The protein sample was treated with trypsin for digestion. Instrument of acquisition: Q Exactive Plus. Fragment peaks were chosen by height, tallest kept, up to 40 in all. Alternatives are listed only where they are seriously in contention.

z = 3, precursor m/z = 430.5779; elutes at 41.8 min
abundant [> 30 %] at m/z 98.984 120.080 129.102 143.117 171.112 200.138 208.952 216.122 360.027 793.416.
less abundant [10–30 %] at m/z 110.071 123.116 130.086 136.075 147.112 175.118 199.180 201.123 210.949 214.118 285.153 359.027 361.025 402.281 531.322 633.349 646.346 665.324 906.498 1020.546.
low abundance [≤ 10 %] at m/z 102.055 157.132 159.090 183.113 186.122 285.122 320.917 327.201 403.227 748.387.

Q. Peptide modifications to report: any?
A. Nope.

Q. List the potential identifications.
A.
1. VAVNIFDEVRK	0.99

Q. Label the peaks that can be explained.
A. 147.112 y_1 +K, 402.281 y_3 +VR, 531.322 y_4 +E, 646.346 y_5 +D, 793.416 y_6 +F, 906.498 y_7 +I, 1020.546 y_8 +N, 171.112 b_2 +VA, 129.102 y_1-H2O, 130.086 y_1-NH3, 143.117 a_2, 285.153 int. AVN, 327.201 int. VNI, 102.055 imm(E), 120.080 imm(F)

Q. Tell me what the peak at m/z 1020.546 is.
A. m/z 1020.546 represents y_8, namely the last 8 residues (NIFDEVRK), charge 1+.

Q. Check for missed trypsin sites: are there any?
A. 1 skipped, after R10.